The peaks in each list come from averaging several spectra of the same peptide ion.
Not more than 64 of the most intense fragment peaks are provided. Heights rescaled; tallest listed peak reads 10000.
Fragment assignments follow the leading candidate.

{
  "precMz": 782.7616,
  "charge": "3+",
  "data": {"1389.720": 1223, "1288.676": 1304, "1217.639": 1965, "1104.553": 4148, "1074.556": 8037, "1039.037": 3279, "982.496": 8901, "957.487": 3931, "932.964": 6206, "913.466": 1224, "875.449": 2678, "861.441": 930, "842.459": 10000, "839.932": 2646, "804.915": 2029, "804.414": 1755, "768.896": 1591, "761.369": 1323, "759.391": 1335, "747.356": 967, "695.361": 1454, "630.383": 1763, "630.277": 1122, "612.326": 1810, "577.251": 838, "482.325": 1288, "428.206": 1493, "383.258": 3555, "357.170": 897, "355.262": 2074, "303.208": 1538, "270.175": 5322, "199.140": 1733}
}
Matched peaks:
ion	m/z
b2	199.140
b3	270.175
y2	303.208
a4	355.262
internal VDAA	357.170
b4	383.258
b5	482.325
y5	630.383
y12 2+	695.361
y13 2+	768.896
y14 2+	804.414
y14 2+ isotope	804.915
y15 2+	839.932
y7	842.459
y16 2+	875.449
y17 2+	932.964
y8	957.487
y18 2+	982.496
y19 2+	1039.037
y20 2+	1074.556
y9	1104.553
y10	1217.639
y11	1288.676
y12	1389.720
Top hit: VVAIVDAAAFTALFDPDLVDKR
Match confidence: very strong
Chemical formula: C108H172N26O32 | Calculated mass: 2345.2631 Da | Matched intensity: 88% | Stretches of unproven order: P16-D17, L18-D20, K21-R22

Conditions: Sample from Zea mays. Peptide fragmentation: CID.